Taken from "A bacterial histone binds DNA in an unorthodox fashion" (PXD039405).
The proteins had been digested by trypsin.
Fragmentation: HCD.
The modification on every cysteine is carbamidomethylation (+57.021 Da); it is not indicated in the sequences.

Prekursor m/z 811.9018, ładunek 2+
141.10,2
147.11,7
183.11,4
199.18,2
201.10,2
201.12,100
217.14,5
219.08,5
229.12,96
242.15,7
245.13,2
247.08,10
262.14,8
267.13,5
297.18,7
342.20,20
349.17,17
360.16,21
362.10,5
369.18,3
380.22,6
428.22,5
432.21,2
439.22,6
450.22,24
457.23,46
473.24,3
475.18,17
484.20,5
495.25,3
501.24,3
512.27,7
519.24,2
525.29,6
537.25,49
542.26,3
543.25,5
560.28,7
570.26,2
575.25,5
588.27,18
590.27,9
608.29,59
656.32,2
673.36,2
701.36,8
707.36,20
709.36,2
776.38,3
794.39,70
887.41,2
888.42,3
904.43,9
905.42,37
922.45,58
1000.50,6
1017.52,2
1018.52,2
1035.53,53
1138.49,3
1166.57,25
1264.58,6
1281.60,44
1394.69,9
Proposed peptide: DLLDMLQSVASTSDK (secure)
Modified residues: none
Explained intensity: 88%
Backbone bonds with an ion: 13 of 14
Matched peaks: 147.11 -> y1; 201.12 -> a2; 217.14 -> int(ML-CO); 219.08 -> int(DM-CO); 229.12 -> b2; 242.15 -> int(LQ); 245.13 -> int(ML); 247.08 -> int(DM); 262.14 -> y2; 342.20 -> b3; 349.17 -> y3; 360.16 -> int(LDM); 432.21 -> y4-H2O; 439.22 -> b4-H2O; 450.22 -> y4; 457.23 -> b4; 473.24 -> int(LLDM); 519.24 -> y5-H2O; 537.25 -> y5; 560.28 -> a5; 570.26 -> b5-H2O; 588.27 -> b5; 608.29 -> y6; 673.36 -> a6; 701.36 -> b6; 707.36 -> y7; 776.38 -> y8-H2O; 794.39 -> y8; 904.43 -> y9-H2O; 905.42 -> y9-NH3; 922.45 -> y9; 1017.52 -> y10-H2O; 1018.52 -> y10-H2O 13C; 1035.53 -> y10; 1166.57 -> y11; 1264.58 -> y12-NH3; 1281.60 -> y12; 1394.69 -> y13